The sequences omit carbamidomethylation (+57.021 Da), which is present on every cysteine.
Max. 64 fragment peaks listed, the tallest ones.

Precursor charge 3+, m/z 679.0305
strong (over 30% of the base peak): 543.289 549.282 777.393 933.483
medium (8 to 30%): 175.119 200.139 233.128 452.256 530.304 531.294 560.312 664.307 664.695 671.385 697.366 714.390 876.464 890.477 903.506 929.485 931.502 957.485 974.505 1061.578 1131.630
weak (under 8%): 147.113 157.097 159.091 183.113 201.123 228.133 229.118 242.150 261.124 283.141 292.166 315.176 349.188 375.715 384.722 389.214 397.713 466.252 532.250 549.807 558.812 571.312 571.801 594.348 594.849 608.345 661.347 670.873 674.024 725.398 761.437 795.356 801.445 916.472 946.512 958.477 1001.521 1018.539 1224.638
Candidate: TGRLDK(carb)PYKGVIDCTLR - 0.90
Chemical formula: C87H147N27O27S | Theoretical neutral mass: 2034.0680 Da | Precursor mass error: +0.8 ppm | Explained intensity: 61% | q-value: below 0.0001 | Protein match: ADP/ATP translocase (DPMN_023716, A0A9D4RBM8) | Location: 51-67 | Precursor neutral mass: 2034.070 Da | Order taken from the database: T1-R3, L4-D5, C14-L16
Annotation:
* 157.10 = internal GV
* 175.12 = y1
* 201.12 = internal LD-CO
* 229.12 = internal LD
* 233.13 = internal PY-CO
* 261.12 = internal PY
* 292.17 = internal YK
* 315.18 = b3
* 349.19 = b6-NH3²⁺
* 397.71 = b7-NH3²⁺
* 531.29 = y9²⁺
* 532.25 = y4-NH3
* 543.29 = b5
* 549.28 = y4
* 571.31 = b10-H2O²⁺
* 571.80 = b10-NH3²⁺
* 661.35 = y11²⁺
* 664.31 = y5
* 697.37 = b6-NH3
* 714.39 = b6
* 777.39 = y6
* 876.46 = y7
* 933.48 = y8
* 946.51 = a8
* 957.49 = b8-NH3
* 974.51 = b8
* 1061.58 = y9
* 1224.64 = y10

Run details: The sample is from Dreissena polymorpha. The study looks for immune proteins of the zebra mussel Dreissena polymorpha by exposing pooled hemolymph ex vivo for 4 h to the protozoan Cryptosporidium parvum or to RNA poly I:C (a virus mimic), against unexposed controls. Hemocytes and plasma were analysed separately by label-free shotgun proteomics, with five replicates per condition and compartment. Proteolysis: trypsin. Acquisition instrument: Q Exactive HF.